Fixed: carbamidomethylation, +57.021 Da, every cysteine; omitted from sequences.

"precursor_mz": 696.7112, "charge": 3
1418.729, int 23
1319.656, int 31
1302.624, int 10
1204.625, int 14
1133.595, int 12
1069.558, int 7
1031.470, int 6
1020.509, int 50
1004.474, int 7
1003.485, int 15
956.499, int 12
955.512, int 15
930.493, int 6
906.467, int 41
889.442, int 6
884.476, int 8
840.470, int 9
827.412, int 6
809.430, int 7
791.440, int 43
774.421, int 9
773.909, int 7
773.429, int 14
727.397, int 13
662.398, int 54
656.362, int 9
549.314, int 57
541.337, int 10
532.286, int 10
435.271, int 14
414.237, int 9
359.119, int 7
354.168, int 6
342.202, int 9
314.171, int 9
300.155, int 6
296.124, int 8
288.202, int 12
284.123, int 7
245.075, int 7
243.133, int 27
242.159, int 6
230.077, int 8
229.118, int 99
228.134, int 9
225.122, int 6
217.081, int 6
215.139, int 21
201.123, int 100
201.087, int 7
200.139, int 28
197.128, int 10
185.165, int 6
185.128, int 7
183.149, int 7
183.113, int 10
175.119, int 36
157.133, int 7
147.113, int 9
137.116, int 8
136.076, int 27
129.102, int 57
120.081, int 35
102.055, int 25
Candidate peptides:
#1 VELEAKVDALNDEINFLR (0.90)
Modified residues: none
Formula: C92H150N24O31
Theoretical neutral mass: 2087.0899 Da
Explained intensity: 79%
Backbone bonds with an ion: 16 of 17
Precursor neutral mass: 2087.112 Da
Residues the ladder does not order: V1-E2
Annotated peaks: immonium E at 102.06, immonium F at 120.08, internal AL-CO at 157.13, y1 at 175.12, internal AL at 185.13, internal AK at 200.14, internal EA at 201.09, a2 at 201.12, internal EL-CO at 215.14, internal DE-CO at 217.08, internal EL-H2O at 225.12, internal LN at 228.13, b2 at 229.12, internal ND at 230.08, internal EL at 243.13, internal DE at 245.08, y2 at 288.20, internal DAL at 300.16, internal LEA at 314.17, b3 at 342.20, internal NDE at 359.12, internal AKVD at 414.24, y3 at 435.27, y4-NH3 at 532.29, y4 at 549.31, y5 at 662.40, y6-H2O at 773.43, y13^2+ at 773.91, y6 at 791.44, y14^2+ at 809.43, b15^2+ at 827.41, b8 at 884.48, y7-NH3 at 889.44, y7 at 906.47, y16^2+ at 930.49, b9 at 955.51, y8-NH3 at 1003.49, y8 at 1020.51, y9 at 1133.60, y10 at 1204.63, y11-NH3 at 1302.62, y11 at 1319.66, y12 at 1418.73

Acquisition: Sample source (organism): Homo sapiens. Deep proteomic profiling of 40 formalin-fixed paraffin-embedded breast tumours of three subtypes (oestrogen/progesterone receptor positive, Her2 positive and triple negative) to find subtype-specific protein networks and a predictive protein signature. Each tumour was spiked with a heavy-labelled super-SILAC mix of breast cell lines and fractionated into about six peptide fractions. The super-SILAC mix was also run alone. The digestion used trypsin. Fragmented by HCD.